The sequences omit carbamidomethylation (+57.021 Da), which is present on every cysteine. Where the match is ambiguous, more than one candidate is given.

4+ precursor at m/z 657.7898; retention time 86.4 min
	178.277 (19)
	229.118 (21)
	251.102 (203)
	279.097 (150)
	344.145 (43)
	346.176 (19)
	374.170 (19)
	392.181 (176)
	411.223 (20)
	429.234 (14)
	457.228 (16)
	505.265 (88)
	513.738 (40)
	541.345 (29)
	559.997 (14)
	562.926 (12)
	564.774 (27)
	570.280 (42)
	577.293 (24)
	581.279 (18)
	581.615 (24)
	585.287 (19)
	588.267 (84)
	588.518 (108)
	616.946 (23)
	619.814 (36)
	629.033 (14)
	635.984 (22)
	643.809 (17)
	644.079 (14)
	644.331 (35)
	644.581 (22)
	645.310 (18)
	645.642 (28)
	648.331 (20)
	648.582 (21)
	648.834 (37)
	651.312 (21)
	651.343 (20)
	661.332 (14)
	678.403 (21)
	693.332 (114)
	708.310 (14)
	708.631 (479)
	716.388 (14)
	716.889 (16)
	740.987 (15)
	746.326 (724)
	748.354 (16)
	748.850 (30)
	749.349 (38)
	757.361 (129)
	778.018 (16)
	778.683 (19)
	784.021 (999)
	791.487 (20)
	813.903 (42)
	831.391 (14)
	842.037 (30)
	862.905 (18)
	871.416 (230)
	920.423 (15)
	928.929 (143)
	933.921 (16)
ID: DYLLCDYNRDGDSYRSPW[+3.9949]SNK
P(correct): 0.30
Measured neutral mass: 2627.130 Da
Fragment assignments:
a2: 251.102
b2: 279.097
b3-H2O: 374.170
b3: 392.181
b4: 505.265
y18++++: 559.997
y9++: 564.774
y19++++: 588.267
y19++++ isotope: 588.518
y15+++: 616.946
y20++++: 629.033
y12++: 708.310
y17+++: 708.631
y18+++: 746.326
y19+++: 784.021

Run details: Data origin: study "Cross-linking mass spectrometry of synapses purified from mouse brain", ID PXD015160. The sample under study is from Mus musculus. Conditions of this sample: material: hippocampal synaptosomes; treatment: DSSO cross-linking. Digestion was done with trypsin. Spectra were recorded on LTQ Orbitrap using CID fragmentation.